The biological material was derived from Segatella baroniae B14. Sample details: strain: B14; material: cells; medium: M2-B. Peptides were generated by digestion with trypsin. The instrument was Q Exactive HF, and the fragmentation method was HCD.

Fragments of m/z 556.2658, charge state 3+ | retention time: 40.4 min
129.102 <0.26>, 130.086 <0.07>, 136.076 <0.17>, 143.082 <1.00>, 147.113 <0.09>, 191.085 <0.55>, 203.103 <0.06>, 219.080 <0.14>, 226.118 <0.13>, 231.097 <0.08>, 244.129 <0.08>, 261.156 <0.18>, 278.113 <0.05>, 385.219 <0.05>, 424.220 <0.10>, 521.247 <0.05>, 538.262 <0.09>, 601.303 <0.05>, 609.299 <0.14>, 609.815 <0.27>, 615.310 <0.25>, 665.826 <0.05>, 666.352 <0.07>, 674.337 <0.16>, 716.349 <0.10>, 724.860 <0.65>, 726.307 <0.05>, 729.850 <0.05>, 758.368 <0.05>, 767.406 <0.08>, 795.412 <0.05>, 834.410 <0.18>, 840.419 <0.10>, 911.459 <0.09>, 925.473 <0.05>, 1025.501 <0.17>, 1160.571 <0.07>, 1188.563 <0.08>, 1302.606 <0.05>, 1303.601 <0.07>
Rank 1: SMTELRDPQANYNK
Probability correct: 0.99
Monoisotopic mass: 1665.7781 Da | Intensity explained: 61% | Bond coverage: 9 of 13 | Protein: Endopeptidase PepO (pepO, D8DYM9) | Protein positions: 225-238 | Protein's organism: Segatella baroniae | Neutral mass: 1665.776 Da | Order not fixed by the main ion series: S1-M2, L5-D7, P8-Q9
Assignments:
724.86 → y12++
191.09 → a2
609.82 → y10++
129.10 → y1-H2O
261.16 → y2
834.41 → y7
136.08 → immonium Y
674.34 → y11++
609.30 → y5
219.08 → b2
226.12 → PQ internal
716.35 → y12-NH3++
424.22 → y3
538.26 → y4
147.11 → y1
244.13 → y2-NH3
231.10 → TE internal
130.09 → y1-NH3
203.10 → TE-CO internal
278.11 → NY internal
601.30 → y10-NH3++
665.83 → y11-NH3++
385.22 → LRD internal